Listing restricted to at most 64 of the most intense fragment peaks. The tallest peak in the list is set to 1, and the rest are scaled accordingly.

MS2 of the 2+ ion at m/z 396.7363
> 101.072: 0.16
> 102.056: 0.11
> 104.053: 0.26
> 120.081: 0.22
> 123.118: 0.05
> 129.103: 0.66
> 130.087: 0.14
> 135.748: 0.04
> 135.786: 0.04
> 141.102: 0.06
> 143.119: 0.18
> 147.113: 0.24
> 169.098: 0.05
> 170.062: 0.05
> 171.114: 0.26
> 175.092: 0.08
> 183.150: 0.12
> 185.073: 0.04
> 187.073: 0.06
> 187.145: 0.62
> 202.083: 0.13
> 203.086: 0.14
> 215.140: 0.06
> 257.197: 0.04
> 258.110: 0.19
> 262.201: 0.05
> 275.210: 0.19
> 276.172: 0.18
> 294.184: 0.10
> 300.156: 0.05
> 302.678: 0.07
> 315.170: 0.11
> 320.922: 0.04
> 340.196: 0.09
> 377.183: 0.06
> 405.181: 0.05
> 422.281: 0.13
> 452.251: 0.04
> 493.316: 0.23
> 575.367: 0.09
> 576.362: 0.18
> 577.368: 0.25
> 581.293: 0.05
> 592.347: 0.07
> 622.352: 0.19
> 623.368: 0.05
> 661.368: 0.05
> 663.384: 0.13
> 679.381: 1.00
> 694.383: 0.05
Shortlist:
1. LGEAFKK	99%
Calculated mass: 791.4541 Da | Error: +4.9 ppm | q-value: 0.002 | Organism: Saccharomyces cerevisiae | Precursor neutral mass: 791.458 Da | Stretches of unproven order: none
Identified fragments: 102.056 immonium E, 120.081 immonium F, 129.103 y(1)-H2O, 130.087 y(1)-NH3, 143.119 a(2), 147.113 y(1), 171.114 b(2), 187.073 GE internal, 257.197 y(2)-H2O, 258.110 GEA internal, 275.210 y(2), 276.172 FK internal, 300.156 b(3), 302.678 y(5)-H2O^2, 315.170 b(6)-NH3^2, 340.196 y(6)^2, 405.181 GEAF internal, 422.281 y(3), 493.316 y(4), 622.352 y(5), 661.368 y(6)-H2O, 679.381 y(6)

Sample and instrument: Derived from Saccharomyces cerevisiae. Protein cleavage by trypsin. How were the ions fragmented? By HCD.